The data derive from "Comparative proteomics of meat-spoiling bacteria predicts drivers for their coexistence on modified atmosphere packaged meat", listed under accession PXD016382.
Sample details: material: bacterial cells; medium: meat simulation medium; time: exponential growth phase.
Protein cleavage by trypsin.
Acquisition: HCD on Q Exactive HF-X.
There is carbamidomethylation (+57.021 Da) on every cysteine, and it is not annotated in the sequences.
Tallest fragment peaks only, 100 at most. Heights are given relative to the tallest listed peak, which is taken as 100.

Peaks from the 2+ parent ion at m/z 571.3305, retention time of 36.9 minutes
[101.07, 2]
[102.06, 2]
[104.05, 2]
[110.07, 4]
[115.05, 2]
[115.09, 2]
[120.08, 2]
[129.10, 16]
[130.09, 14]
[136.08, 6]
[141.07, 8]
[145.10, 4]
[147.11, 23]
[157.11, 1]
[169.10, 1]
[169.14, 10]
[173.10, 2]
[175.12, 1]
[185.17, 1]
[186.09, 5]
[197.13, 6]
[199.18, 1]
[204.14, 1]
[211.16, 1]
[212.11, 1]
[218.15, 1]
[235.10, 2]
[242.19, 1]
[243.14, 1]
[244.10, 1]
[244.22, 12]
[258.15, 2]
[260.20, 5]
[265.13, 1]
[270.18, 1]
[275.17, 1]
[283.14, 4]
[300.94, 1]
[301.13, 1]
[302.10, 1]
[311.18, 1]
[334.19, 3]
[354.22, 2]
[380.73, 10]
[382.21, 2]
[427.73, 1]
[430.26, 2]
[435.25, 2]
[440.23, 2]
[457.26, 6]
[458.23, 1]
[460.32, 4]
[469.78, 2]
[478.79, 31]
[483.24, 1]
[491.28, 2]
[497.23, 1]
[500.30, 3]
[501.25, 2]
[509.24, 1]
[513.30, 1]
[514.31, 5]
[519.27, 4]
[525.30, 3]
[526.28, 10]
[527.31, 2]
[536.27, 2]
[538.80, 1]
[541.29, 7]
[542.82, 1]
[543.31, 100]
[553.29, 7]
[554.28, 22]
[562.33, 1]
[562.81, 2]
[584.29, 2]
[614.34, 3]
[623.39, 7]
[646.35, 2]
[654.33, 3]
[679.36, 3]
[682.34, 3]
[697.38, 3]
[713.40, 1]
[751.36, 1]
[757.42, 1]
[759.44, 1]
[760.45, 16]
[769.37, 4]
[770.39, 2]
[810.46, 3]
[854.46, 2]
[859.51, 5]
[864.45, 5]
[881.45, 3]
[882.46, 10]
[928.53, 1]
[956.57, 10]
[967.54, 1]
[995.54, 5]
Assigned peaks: H immonium (110.07) | b2+ (115.05) | y1-H2O+ (129.10) | y1-NH3+ (130.09) | Y immonium (136.08) | y1+ (147.11) | b3+ (186.09) | y2-H2O+ (242.19) | y2+ (260.20) | b4-H2O+ (265.13) | b4+ (283.14) | internal-PVH (334.19) | a5+ (354.22) | y6++ (380.73) | b5+ (382.21) | y7++ (430.26) | y4+ (460.32) | y8-H2O++ (469.78) | y8++ (478.79) | a6+ (491.28) | internal-HYSL (501.25) | y9++ (514.31) | b6+ (519.27) | y10++ (542.82) | parent-H2O++ (562.33) | internal-PVHYS (584.29) | y5+ (623.39) | b7+ (682.34) | internal-PVHYSL (697.38) | b8-H2O+ (751.36) | y6+ (760.45) | b8+ (769.37) | a9+ (854.46) | y7+ (859.51) | b9-H2O+ (864.45) | b9+ (882.46) | y8+ (956.57) | b10+ (995.54)
Proposed peptides: {"GGAPVHYSLIK": 0.99}
Chemical formula: C53H84N14O14
Theoretical neutral mass: 1140.6291 Da
Intensity explained: 45%
Taxon: Carnobacterium divergens
Observed mass: 1140.646 Da
Order not shown by the fragments: none